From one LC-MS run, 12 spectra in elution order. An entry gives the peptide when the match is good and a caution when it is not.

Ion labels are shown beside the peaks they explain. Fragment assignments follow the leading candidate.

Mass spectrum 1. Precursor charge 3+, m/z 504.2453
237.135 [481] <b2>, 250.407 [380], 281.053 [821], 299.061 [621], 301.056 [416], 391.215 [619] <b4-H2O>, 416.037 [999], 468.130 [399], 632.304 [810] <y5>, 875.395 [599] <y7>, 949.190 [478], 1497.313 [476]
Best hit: HVATVQNEEEAQR - 0.90
PTMs: none; Precursor error: -2.1 ppm; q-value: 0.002; Order not fixed by the main ion series: H1-V2, A3-Q6, N7-E8, E9-R13

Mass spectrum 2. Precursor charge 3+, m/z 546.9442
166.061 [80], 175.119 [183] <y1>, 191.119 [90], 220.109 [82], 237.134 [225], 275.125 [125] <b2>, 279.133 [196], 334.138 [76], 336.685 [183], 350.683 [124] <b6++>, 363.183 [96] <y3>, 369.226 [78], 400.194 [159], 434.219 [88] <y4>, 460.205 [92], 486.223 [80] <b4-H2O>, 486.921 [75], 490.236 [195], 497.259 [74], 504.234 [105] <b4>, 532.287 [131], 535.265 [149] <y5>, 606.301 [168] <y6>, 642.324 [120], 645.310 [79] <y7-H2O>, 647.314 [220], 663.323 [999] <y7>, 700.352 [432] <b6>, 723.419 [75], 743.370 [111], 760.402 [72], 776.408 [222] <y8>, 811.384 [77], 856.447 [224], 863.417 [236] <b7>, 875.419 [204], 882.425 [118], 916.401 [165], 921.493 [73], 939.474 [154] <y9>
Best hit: HHQTPVYLGATAGMR - 0.99
PTMs: none; Precursor error: +0.7 ppm; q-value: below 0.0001; Protein match: Ectonucleoside triphosphate diphosphohydrolase 1 (Entpd1, P55772); Order not fixed by the main ion series: Q3-T4, P5-V6, G13-M14

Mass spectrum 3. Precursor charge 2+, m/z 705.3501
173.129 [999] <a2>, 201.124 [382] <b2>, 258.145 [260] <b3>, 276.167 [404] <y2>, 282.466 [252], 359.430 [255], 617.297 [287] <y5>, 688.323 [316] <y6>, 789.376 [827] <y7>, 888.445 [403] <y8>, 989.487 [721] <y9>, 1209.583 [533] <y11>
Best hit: TVGYTVTAPEDTR - 0.99
PTMs: none; Precursor error: +1.6 ppm; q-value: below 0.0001; Protein match: Phosphomannomutase 2 (Pmm2, Q9Z2M7); Order not fixed by the main ion series: T1-V2, P9-D11, T12-R13

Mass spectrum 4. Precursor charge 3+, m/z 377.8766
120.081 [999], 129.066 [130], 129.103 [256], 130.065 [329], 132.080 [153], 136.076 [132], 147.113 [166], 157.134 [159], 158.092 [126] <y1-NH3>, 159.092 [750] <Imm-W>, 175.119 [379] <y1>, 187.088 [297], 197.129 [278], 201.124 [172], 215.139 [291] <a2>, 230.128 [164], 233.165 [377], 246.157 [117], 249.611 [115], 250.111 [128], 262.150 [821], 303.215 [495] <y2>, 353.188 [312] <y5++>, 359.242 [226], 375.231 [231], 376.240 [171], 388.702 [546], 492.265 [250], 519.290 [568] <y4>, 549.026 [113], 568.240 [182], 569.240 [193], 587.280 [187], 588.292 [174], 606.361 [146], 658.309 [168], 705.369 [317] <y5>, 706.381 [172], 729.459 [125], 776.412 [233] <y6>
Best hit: ELLAWTDKR - 0.99
PTMs: none; Precursor error: -0.4 ppm; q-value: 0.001; Protein match: GEM-interacting protein (Gmip, Q6PGG2); Order not fixed by the main ion series: E1-L3, T6-D7

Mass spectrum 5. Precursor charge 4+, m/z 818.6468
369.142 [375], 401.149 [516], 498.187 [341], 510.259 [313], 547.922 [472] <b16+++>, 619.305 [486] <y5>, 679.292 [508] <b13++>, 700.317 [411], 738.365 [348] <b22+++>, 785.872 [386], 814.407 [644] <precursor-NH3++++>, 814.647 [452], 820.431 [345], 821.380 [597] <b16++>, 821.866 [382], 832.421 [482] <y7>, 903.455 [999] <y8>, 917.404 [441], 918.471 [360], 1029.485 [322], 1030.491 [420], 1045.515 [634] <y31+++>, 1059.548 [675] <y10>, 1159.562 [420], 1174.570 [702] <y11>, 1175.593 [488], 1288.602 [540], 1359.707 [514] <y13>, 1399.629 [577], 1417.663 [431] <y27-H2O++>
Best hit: HGGPADEERHVGDLGNVTAGKDGVANVSIEDR - 0.90
PTMs: none; Precursor error: -1.0 ppm; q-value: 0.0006; Protein match: Superoxide dismutase [Cu-Zn] (Sod1, P08228); Order not fixed by the main ion series: G2-D13, L14-N16, V17-A19, G20-K21, G23-V24, N26-V27, S28-R32

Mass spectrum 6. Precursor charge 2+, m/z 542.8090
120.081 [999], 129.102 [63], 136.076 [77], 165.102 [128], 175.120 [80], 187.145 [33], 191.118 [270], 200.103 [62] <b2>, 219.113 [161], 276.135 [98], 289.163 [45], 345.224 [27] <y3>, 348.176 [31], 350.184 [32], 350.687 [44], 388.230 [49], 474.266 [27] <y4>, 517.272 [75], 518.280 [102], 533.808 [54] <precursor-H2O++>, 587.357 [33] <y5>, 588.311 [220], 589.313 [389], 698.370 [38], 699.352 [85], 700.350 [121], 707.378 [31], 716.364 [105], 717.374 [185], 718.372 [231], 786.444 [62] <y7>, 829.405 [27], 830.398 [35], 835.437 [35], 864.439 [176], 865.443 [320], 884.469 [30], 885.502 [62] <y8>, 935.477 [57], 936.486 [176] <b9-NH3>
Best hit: QAVAQLEGRL - 0.90
PTMs: none; Precursor error: -0.2 ppm; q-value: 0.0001; Protein match: Selenocysteine lyase (Scly, Q9JLI6); Order not fixed by the main ion series: Q1-A2, A4-Q5, G8-L10
Probably co-isolated: FAFQAEVNR/2 at m/z 541.27, with 175.120: y1, 219.113: b2, 289.163: y2, 388.230: y3, 517.272: y4, 588.311: y5, 716.364: y6

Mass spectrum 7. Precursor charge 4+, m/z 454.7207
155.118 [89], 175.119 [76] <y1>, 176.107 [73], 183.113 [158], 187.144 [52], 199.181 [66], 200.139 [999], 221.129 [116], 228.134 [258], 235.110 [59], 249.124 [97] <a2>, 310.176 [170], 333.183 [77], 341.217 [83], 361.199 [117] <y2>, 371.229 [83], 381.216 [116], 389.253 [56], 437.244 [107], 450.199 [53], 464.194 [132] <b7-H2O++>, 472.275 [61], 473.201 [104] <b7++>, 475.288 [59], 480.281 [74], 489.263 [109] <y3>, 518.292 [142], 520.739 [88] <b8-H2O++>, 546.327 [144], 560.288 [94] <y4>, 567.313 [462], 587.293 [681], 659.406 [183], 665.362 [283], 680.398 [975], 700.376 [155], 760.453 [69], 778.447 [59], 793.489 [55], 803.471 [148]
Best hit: EFMDRHEIPTAQWR - 0.90
PTMs: none; Precursor error: +0.8 ppm; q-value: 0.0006; Protein match: Trifunctional purine biosynthetic protein adenosine-3 (Gart, Q64737); Order not fixed by the main ion series: E1-E7, I8-T10

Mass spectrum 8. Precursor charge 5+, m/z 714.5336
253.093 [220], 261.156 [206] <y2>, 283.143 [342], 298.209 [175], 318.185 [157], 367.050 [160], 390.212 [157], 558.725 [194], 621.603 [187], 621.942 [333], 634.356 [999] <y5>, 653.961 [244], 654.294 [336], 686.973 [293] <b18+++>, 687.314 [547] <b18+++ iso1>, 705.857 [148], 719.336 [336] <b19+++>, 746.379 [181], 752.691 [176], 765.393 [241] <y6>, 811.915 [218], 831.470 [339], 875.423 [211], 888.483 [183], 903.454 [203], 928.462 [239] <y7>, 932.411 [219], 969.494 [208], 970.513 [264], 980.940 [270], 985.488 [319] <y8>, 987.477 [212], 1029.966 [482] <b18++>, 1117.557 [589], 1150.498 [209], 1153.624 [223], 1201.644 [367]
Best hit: VPHDPVALEEHFRDDDEGPVSNQGYMPYLNK - 0.60

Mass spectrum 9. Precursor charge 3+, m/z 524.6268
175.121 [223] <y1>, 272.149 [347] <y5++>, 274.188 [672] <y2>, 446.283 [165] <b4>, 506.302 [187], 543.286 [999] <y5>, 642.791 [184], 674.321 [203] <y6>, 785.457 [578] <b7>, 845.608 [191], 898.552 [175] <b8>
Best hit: KLGFPEIIMPGDVR - 0.90
PTMs: none; Precursor error: +2.8 ppm; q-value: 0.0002; Protein match: Dedicator of cytokinesis protein 2 (Dock2, Q8C3J5); Order not fixed by the main ion series: K1-F4, P5-I7, P10-D12

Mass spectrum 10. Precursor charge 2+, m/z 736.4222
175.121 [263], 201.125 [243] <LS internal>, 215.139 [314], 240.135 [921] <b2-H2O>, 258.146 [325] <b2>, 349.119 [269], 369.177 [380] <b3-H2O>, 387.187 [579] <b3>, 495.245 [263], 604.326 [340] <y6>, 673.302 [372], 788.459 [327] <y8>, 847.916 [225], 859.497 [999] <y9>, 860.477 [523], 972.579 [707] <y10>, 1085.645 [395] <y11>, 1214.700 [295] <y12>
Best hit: EKEILAAIAADLSK - 0.90
PTMs: none; Precursor error: +0.3 ppm; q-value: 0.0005; Order not fixed by the main ion series: E1-K2, A7-I8, A9-K14

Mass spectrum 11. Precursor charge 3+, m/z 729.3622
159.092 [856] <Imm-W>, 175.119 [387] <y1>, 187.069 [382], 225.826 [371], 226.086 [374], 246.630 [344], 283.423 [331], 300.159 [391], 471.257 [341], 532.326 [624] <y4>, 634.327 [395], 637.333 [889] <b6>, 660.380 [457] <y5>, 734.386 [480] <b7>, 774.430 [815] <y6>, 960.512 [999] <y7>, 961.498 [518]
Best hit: HTLVADPYEEAWNQMLLR - 0.90
PTMs: none; Precursor error: +1.0 ppm; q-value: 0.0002; Protein match: Sodium/hydrogen exchanger 1 (Slc9a1, Q61165); Order not fixed by the main ion series: H1-D6, Y8-A11, M15-L17

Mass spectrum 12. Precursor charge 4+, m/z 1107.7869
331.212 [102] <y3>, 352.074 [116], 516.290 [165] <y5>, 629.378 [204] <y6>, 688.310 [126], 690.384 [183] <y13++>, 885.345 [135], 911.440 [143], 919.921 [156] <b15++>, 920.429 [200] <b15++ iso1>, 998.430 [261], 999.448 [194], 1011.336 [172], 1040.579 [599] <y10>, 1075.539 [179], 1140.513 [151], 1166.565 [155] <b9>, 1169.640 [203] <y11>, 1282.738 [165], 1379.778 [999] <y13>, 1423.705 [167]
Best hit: SYVFYLHQQEQETQGAAAPANPEM[Oxidation]DNLPLEPNSILGQVGR - 0.60

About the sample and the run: The origin of the sample is Mus musculus. The protein sample was treated with trypsin for digestion. Fragmentation by HCD; spectra measured on Orbitrap Exploris 480.